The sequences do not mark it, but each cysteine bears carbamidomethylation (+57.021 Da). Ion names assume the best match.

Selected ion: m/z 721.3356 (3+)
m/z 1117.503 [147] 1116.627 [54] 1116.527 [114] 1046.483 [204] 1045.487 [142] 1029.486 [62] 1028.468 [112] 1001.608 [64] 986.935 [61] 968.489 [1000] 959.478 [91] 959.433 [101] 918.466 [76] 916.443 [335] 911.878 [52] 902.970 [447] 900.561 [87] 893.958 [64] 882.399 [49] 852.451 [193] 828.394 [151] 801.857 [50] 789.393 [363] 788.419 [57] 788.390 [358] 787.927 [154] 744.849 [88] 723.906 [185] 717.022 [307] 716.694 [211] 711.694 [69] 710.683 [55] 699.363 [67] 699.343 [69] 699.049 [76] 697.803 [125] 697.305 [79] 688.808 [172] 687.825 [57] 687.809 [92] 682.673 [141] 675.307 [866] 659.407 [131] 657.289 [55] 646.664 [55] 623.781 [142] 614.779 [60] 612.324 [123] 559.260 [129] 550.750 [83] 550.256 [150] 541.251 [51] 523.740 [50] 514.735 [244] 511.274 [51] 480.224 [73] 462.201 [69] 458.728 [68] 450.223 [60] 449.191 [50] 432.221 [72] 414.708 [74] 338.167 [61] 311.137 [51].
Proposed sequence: unassigned
Neutral mass: 2160.985 Da

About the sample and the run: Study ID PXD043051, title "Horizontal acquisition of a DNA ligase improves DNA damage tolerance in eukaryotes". Sample from Adineta vaga. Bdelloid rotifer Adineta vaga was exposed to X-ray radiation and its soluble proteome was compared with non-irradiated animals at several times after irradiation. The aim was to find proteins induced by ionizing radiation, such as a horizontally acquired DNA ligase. Recorded for this sample: material: whole animal soluble protein extract. enzyme=trypsin. The measurements were made on timsTOF Pro.